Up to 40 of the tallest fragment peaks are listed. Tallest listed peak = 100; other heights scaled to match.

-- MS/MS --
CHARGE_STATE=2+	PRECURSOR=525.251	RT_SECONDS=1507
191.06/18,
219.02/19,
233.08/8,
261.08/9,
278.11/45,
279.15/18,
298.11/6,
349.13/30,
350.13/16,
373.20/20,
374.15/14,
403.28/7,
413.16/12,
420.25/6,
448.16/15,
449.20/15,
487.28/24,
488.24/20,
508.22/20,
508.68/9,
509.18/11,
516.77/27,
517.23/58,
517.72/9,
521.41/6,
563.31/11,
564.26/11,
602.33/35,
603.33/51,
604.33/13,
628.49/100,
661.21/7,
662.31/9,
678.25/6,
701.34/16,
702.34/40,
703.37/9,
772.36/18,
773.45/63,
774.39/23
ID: YNAVDNPTR
Confidence: 0.99
Modifications: none; Intensity explained: 34%; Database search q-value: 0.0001; Order taken from the database: Y1-N2, P7-R9
Peak annotations:
m/z 261.08: b(2)-NH3
m/z 278.11: b(2)
m/z 349.13: b(3)
m/z 373.20: y(3)
m/z 420.25: a(4)
m/z 448.16: b(4)
m/z 487.28: y(4)
m/z 517.23: p-NH3++
m/z 563.31: b(5)
m/z 602.33: y(5)
m/z 701.34: y(6)
m/z 772.36: y(7)

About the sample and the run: Sampled organism(s): Prymnesium parvum. Recorded for this sample: strain: 12B1; material: lyophilized cell pellet; extract: tryptic peptides (urea/SDS lysate). Peptides were generated by digestion with trypsin. Peptides were fragmented with CID and the spectra were recorded on Orbitrap Fusion. Low-resolution MS/MS; allow 0.5 m/z on fragment masses.